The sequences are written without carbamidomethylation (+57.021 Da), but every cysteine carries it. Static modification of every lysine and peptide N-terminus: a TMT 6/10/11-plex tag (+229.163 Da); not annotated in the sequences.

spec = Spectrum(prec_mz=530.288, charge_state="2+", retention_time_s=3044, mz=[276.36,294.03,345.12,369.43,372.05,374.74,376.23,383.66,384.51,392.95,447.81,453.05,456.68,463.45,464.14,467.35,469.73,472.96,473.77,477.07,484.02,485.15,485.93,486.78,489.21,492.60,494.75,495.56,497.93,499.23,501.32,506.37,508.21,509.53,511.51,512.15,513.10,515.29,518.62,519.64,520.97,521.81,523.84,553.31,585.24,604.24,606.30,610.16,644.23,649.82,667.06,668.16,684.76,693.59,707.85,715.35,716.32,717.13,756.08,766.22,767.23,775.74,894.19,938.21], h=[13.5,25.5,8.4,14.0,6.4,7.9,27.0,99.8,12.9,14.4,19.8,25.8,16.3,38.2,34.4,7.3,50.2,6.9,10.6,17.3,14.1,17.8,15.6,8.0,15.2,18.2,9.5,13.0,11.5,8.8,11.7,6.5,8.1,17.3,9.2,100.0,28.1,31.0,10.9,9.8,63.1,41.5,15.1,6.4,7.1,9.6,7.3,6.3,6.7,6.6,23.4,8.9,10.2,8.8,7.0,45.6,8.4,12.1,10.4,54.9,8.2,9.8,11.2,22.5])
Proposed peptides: {"DPPAGVQF": "98%"}
Mods: only the fixed ones; Molecular formula: C46[13C]4H75N10[15N]O14; Monoisotopic mass: 1058.5600 Da; Matched intensity: 17%; Bonds covered: 5 of 7; Source protein: Synapse-associated protein 1 (SYAP1, Q96A49); Position in protein: 153-160
Identified fragments: 294.03 (y2) | 345.12 (b1) | 392.95 (y3) | 610.16 (b4) | 667.06 (b5) | 668.16 (b5 isotope) | 715.35 (y7) | 716.32 (y7 isotope) | 766.22 (b6) | 767.23 (b6 isotope) | 894.19 (b7)

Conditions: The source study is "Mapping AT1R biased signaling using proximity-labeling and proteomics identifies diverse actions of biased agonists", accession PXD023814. The origin of the sample is Homo sapiens. Experimental condition: material: cells (streptavidin-enriched proximity-labeled proteins); genotype: doxycycline-inducible AT1R-APEX overexpression; extract: biotin-streptavidin enrichment; method: TMT multiplexed labeling, Orbitrap. Digestion enzyme: trypsin. Peptide fragmentation: CID. Fragment tolerance: 0.5 m/z.